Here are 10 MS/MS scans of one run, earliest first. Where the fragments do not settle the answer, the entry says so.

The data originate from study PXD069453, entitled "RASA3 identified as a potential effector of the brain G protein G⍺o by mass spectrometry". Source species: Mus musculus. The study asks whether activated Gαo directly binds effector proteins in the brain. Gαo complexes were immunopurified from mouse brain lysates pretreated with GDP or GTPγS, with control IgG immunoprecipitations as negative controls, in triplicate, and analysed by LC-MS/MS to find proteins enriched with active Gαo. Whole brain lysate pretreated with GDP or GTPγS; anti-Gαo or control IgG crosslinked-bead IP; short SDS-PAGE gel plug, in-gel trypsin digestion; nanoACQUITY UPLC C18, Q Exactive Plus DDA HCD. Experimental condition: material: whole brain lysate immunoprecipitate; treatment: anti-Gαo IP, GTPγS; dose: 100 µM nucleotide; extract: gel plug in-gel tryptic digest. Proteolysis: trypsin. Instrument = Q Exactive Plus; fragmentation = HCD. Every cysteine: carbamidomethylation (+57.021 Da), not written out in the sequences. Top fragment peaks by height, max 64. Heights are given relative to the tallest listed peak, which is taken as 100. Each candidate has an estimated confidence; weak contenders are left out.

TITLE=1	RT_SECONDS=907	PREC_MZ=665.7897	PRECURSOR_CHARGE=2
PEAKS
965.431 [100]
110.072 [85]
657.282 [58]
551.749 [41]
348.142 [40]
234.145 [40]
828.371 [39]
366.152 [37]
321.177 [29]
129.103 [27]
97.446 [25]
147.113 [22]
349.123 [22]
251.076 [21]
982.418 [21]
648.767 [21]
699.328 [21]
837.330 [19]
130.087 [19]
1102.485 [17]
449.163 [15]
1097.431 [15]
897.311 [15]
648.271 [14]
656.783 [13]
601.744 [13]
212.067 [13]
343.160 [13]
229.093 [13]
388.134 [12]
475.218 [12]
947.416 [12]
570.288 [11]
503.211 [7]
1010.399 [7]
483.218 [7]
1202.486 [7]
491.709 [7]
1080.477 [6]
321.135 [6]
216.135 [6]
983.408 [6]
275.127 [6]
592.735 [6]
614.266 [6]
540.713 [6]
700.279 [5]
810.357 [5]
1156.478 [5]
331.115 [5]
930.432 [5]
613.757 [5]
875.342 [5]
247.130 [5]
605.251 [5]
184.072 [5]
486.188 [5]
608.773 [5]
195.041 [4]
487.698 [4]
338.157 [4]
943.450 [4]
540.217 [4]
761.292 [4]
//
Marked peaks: no ion series assigned
ID: no confident match
Measured neutral mass: 1329.565 Da

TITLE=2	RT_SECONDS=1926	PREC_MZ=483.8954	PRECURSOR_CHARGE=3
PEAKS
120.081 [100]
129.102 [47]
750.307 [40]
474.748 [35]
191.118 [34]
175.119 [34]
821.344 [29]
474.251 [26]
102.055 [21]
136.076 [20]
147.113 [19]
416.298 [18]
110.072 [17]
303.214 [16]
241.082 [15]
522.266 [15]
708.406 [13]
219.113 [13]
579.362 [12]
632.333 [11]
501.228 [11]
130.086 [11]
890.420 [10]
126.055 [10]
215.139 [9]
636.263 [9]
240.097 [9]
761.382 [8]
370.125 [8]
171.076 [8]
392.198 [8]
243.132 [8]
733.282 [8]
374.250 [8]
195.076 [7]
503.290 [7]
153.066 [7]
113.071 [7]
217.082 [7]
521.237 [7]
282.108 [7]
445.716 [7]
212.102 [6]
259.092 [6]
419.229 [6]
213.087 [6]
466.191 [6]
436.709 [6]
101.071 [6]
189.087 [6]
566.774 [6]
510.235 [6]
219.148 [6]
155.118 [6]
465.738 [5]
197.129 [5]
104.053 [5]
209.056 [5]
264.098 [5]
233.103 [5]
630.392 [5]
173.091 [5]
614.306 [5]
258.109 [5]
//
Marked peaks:
y1+	175.119
Imm-E	102.055
y2+	303.214
y5+	632.333
y8-H2O++	501.228
y7+	890.420
y6+	761.382
y3+	374.250
y4+	503.290
y7++	445.716
y7-H2O++	436.709
Imm-Q	101.071
y8++	510.235
Imm-M	104.053
ID: GMLQEEEEEAKR via the M+1 peak 99%
Calculated mass: 1447.6613 Da | Share of listed intensity explained: 19% | Measured neutral mass: 1448.664 Da (M+1 peak)

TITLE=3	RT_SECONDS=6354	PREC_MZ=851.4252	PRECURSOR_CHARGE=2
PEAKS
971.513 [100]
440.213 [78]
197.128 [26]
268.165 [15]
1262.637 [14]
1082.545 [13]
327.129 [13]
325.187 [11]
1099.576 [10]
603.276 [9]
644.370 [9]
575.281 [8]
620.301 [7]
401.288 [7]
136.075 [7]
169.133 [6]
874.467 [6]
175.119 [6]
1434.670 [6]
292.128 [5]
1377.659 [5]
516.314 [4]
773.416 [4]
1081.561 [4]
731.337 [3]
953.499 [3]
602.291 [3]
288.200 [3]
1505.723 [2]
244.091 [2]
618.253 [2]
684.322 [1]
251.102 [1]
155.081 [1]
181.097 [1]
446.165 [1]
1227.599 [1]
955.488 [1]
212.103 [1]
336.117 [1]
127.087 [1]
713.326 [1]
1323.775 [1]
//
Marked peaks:
y8+	971.513
b5+	440.213
b2+	197.128
b3+	268.165
y10+	1262.637
y9-NH3+	1082.545
b4+	325.187
y9+	1099.576
b6+	603.276
y5+	644.370
a6+	575.281
y3+	401.288
Imm-Y	136.075
a2+	169.133
y7+	874.467
y1+	175.119
y12+	1434.670
int YQ	292.128
y11+	1377.659
y4+	516.314
y6+	773.416
y9-H2O+	1081.561
b7+	731.337
y8-H2O+	953.499
y2+	288.200
y13+	1505.723
int QD	244.091
int PTEQDI	684.322
int GDY	336.117
b7-H2O+	713.326
ID: (+26)-IGAGDYQPTEQDILR 90%
Calculated mass: 1700.8370 Da | Error: -0.7 ppm | Share of listed intensity explained: 91% | Measured neutral mass: 1700.836 Da

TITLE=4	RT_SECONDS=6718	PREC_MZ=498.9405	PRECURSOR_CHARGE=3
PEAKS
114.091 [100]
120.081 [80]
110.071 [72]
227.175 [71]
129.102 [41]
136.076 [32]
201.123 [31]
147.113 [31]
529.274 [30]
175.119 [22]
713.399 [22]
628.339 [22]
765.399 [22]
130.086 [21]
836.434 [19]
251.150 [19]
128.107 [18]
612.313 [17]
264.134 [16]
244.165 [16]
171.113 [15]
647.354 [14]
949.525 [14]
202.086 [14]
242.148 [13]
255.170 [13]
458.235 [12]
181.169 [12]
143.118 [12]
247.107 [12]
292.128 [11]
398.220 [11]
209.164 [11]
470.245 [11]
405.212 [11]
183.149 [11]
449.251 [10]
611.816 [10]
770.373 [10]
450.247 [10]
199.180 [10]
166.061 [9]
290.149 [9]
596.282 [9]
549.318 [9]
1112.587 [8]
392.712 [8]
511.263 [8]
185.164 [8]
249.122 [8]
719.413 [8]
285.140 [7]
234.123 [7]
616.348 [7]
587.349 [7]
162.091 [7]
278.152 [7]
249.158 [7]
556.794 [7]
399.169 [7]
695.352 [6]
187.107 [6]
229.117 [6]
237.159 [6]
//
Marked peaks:
a1+	114.091
Imm-H	110.071
a2+	227.175
y1-H2O+	129.102
Imm-Y	136.076
y1+	147.113
y5+	529.274
y6+	628.339
y7+	765.399
y1-NH3+	130.086
y8+	836.434
y11-NH3++	612.313
int QY-CO	264.134
int VA	171.113
y9+	949.525
int IQ	242.148
b2+	255.170
y4+	458.235
int VA-CO	143.118
int QY	292.128
int IQY	405.212
y11-H2O++	611.816
y10+	1112.587
y5-H2O+	511.263
y10++	556.794
b2-H2O+	237.159
ID: (ac)-VIQYLAHVASSHK 80%
Measured neutral mass: 1493.800 Da

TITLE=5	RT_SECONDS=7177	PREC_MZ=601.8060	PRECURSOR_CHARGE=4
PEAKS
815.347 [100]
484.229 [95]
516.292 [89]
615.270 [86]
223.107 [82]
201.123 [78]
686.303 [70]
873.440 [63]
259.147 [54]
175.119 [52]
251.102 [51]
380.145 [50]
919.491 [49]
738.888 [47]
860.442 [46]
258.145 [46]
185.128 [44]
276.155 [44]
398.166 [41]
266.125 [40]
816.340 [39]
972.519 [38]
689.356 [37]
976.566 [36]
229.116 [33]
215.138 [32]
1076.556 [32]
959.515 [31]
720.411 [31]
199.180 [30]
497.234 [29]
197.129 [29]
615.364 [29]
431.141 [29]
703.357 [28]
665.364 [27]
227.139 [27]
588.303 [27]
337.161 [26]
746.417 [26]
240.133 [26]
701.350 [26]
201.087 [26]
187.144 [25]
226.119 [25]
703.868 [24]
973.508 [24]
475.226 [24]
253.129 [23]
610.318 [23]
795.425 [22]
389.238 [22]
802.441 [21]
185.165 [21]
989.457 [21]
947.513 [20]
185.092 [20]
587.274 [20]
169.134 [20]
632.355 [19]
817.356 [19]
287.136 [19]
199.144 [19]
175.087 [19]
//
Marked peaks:
b7+	815.347
b4+	484.229
b5+	615.270
b6+	686.303
y12++	738.888
y2-H2O+	258.145
y2+	276.155
b2+	266.125
y8+	1076.556
y11++	703.357
b3+	337.161
y13++	795.425
y3+	389.238
y7+	947.513
a5+	587.274
y5+	632.355
ID: HQAFMAELASNKEW(ox)LDKIEK 75%
Measured neutral mass: 2403.195 Da

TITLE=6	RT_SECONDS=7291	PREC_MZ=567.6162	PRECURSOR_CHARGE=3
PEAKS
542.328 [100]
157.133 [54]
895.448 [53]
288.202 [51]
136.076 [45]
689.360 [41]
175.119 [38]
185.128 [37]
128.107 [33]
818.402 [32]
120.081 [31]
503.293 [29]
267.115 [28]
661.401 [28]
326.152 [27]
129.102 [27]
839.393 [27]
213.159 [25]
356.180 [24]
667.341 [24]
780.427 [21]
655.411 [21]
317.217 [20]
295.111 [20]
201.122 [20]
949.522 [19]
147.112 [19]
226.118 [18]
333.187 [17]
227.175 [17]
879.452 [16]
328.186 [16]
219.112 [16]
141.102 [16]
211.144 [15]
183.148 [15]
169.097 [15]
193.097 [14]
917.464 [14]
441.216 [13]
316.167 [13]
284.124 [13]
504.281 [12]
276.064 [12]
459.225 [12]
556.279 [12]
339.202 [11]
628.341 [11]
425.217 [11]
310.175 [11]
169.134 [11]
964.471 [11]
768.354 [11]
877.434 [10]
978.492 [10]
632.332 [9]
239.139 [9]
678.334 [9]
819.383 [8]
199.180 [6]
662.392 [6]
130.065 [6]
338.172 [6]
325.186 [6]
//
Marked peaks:
y7+	689.360
y1+	175.119
a1+	128.107
y8+	818.402
y5+	503.293
int MPP	326.152
y3+	333.187
b3+	328.186
y9+	917.464
b4-H2O+	441.216
b4+	459.225
b5+	556.279
b3-H2O+	310.175
y6+	632.332
ID: (ac)-LATMPPMVEGEGLASR 65%
Measured neutral mass: 1699.827 Da

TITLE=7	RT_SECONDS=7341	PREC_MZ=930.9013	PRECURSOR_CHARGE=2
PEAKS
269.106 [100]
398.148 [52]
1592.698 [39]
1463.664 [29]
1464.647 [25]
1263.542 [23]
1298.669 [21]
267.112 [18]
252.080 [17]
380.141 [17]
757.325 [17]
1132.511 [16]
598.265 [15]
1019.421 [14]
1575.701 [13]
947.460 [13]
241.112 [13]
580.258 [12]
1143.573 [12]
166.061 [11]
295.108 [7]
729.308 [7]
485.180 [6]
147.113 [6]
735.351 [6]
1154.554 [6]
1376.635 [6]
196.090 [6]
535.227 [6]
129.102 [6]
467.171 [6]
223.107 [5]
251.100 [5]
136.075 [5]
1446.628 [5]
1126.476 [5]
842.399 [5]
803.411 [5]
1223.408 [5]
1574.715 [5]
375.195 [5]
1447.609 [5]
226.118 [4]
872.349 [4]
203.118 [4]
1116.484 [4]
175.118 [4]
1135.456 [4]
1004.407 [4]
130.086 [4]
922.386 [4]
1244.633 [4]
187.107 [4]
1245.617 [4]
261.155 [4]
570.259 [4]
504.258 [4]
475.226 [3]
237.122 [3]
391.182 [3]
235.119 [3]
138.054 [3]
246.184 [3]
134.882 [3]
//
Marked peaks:
b2+	269.106
b3+	398.148
y13+	1592.698
y12+	1463.664
y10+	1263.542
b3-H2O+	380.141
y9+	1132.511
b5+	598.265
y8+	1019.421
y13-NH3+	1575.701
a2+	241.112
b5-H2O+	580.258
b6+	729.308
b4+	485.180
y1+	147.113
y6+	735.351
y11+	1376.635
y4+	535.227
y1-H2O+	129.102
b4-H2O+	467.171
b2-H2O+	251.100
y12-NH3+	1446.628
b9+	1126.476
b7+	842.399
y13-H2O+	1574.715
y3+	375.195
y7+	872.349
y1-NH3+	130.086
prec-NH3++	922.386
y2+	261.155
ID: MHESLMLFDSICNNK, carrying a sodium ion in place of a proton (+21.982 Da) at an undetermined site 90%
Measured neutral mass: 1859.788 Da

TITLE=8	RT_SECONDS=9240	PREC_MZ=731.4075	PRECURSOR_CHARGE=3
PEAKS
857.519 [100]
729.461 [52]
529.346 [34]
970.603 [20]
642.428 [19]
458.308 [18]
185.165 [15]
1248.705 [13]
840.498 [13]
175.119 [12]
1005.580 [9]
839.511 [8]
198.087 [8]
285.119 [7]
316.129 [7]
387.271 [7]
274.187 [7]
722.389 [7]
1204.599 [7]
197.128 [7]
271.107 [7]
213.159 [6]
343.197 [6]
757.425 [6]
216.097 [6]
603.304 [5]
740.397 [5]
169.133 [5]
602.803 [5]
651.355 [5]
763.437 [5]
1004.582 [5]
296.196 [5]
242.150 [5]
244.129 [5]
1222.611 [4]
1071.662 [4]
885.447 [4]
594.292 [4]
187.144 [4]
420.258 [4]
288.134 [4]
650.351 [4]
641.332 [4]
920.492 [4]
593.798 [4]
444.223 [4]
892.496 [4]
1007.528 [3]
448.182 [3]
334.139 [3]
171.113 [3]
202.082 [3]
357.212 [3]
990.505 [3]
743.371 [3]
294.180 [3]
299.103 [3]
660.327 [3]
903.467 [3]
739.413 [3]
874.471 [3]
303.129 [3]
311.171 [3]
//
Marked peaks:
y8+	857.519
y7+	729.461
y5+	529.346
y9+	970.603
y6+	642.428
y4+	458.308
int IV-CO	185.165
y8-NH3+	840.498
y1+	175.119
y8-H2O+	839.511
int NT-H2O	198.087
int SNT-H2O	285.119
b2-H2O+	316.129
y3+	387.271
y2+	274.187
b10-H2O+	1204.599
int PV	197.128
int IV	213.159
int TIQ	343.197
b6+	757.425
int NT	216.097
b10-H2O++ isotope	603.304
b6-NH3+	740.397
int PV-CO	169.133
b10-H2O++	602.803
int PVV	296.196
int IQ	242.150
b10+	1222.611
y8-H2O++	420.258
b5-NH3+	641.332
b7+	920.492
b3-H2O+	444.223
a7+	892.496
b8+	1007.528
b2+	334.139
int SN	202.082
b16++	903.467
b6-H2O+	739.413
int SNT	303.129
ID: (ac)-QYKPVVYSNTIQSLAAIVR 75%
Measured neutral mass: 2191.201 Da

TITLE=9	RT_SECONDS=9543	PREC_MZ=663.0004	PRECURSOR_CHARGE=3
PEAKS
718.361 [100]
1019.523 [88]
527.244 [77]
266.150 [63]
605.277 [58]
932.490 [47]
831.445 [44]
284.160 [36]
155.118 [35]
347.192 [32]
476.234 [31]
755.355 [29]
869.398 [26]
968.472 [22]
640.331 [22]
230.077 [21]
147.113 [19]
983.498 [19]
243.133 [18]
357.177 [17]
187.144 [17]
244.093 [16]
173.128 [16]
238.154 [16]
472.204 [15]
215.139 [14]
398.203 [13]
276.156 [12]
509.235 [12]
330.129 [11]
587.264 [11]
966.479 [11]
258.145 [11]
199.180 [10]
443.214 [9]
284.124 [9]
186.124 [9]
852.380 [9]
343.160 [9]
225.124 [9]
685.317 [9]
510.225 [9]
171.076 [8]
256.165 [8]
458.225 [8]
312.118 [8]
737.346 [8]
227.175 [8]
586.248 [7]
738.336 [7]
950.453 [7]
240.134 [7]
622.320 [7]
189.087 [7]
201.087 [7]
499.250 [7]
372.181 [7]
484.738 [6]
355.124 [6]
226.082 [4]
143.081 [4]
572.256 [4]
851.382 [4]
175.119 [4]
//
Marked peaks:
y6+	718.361
y9+	1019.523
b4+	527.244
b2-H2O+	266.150
y5+	605.277
y8+	932.490
y7+	831.445
b2+	284.160
y3+	347.192
y4+	476.234
b6+	755.355
b7+	869.398
b8+	968.472
b5+	640.331
int DN	230.077
y1+	147.113
int EL	243.133
int NEL	357.177
int TL-CO	187.144
int NE	244.093
int NELD	472.204
int TL	215.139
b3+	398.203
y2+	276.156
b4-H2O+	509.235
int EEA	330.129
y5-H2O+	587.264
y2-H2O+	258.145
int LL-CO	199.180
int LEEA	443.214
b7-NH3+	852.380
int LDN	343.160
int EL-H2O	225.124
int ST-H2O	171.076
a2+	256.165
y4-H2O+	458.225
int EEA-H2O	312.118
b6-H2O+	737.346
int LL	227.175
b6-NH3+	738.336
b8-H2O+	950.453
b5-H2O+	622.320
int ST	189.087
int EA	201.087
a4+	499.250
int NE-H2O	226.082
b7-H2O+	851.382
ID: (ac)-LQNELDNVSTLLEEAEK 80%
Measured neutral mass: 1985.979 Da

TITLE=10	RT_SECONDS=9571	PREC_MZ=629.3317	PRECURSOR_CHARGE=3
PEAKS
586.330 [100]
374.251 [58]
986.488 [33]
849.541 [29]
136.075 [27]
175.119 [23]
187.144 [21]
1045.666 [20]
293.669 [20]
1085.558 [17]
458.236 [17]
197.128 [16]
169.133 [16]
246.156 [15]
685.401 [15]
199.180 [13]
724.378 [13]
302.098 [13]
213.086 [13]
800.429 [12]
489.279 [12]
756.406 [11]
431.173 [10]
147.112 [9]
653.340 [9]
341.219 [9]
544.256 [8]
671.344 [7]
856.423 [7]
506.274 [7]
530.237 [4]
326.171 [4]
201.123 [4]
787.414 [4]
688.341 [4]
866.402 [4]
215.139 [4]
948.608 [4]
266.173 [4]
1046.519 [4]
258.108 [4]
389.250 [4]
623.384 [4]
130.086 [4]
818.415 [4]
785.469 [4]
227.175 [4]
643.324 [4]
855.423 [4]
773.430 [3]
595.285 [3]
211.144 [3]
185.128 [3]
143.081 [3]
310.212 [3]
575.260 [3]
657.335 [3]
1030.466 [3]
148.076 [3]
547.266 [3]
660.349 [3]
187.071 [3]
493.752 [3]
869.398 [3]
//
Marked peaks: no ion series assigned
ID: no peptide assigned
Measured neutral mass: 1884.973 Da